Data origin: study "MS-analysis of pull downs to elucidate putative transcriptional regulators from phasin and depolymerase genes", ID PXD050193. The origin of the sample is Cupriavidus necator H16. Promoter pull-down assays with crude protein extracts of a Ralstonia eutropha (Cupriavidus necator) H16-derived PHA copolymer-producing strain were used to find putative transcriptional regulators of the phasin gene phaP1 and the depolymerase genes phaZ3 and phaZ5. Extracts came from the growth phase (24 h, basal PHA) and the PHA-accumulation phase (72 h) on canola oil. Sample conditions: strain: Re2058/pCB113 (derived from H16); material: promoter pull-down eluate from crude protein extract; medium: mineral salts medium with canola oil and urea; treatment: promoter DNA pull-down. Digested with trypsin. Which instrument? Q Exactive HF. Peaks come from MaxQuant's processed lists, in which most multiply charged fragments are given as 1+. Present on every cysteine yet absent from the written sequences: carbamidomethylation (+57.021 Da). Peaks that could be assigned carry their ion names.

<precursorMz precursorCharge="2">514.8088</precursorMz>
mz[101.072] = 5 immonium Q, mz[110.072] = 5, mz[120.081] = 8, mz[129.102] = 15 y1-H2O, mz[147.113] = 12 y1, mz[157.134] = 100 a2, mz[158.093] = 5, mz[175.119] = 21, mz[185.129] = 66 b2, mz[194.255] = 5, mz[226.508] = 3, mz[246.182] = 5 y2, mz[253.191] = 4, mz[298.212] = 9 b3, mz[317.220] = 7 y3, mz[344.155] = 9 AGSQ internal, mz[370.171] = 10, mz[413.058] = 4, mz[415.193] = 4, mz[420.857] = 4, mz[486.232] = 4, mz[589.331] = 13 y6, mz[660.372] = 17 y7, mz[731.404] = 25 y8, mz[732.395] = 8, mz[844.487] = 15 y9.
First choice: AIIAAGSQAVK 99%
Modified residues: none
Chemical formula: C45H81N13O14
Calculated monoisotopic mass: 1027.6026 Da
Precursor mass error: +0.4 ppm
Explained intensity: 78%
Backbone bonds with an ion: 7 of 10
Taxon: Cupriavidus necator
Observed mass: 1027.603 Da
Stretches of unproven order: A1-I2, G6-Q8